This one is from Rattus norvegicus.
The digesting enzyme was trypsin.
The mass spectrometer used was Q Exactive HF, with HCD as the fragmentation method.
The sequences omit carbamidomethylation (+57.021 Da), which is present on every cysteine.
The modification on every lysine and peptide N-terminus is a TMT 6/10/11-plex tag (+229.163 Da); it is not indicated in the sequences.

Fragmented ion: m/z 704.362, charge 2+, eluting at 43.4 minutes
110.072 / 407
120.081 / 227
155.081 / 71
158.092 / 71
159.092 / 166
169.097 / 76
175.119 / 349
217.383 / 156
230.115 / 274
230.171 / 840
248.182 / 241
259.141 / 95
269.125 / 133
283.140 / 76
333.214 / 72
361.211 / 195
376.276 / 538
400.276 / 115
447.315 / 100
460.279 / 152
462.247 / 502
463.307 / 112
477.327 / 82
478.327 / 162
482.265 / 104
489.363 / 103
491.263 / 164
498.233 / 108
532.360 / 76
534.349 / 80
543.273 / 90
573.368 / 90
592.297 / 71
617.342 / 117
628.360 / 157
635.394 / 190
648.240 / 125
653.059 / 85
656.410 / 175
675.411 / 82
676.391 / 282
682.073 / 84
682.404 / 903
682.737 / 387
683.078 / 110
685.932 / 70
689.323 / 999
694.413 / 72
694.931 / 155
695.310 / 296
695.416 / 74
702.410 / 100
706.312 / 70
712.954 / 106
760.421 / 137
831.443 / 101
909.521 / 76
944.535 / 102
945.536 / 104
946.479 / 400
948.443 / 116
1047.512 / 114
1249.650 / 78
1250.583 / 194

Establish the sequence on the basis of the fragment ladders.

Given a precursor m/z of 704.362 and a charge of 2+, the neutral mass equals 1406.709 Da.

Take water plus a proton (19.018) as the start and read the y series from the C-terminus:
y1 175.119: +156.101 = R
y3 462.247: +287.128 = a gap that fits M + R, or T + W (order open)
y5 706.312: +244.065 = a gap that fits D + E (order open)
y7 948.443: +242.131 = a gap that fits E + L/I (order open)
y8 1047.512: +99.069 = V
Interval from the last y ion to the full peptide (MH+): 360.20 = M with the terminal +229.16

b series, reading in from the N-terminus, initial value a proton (1.007):
b1 361.211: +360.204 = M with the terminal +229.16
b2 460.279: +99.068 = V
b3 573.368: +113.089 = L/I
b4 702.410: +129.042 = E
b5 831.443: +129.033 = E
b6 946.479: +115.036 = D
What is left from the last b ion to MH+ less water: 443.23 = a gap (residues unknown)

Reading, N- to C-terminus: MVLEED<gap 287.128>R (unresolved stretches are given as masses). L is written for L/I.

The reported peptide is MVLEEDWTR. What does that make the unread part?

287.128 Da is WT, whose residues add up to 287.127.
Its calculated mass is 1406.707 Da, and the precursor gives 1406.709.

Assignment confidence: secure, 99%
Ion assignments: y1-NH3+ 158.09, immonium W 159.09, y1+ 175.12, whole tag 230.17, y2-NH3+ 259.14, a1+ 333.21, b1+ 361.21, b2+ 460.28, y3+ 462.25, b3+ 573.37, b4+ 702.41, y5+ 706.31, b5+ 831.44, b6+ 946.48, y7+ 948.44, y8+ 1047.51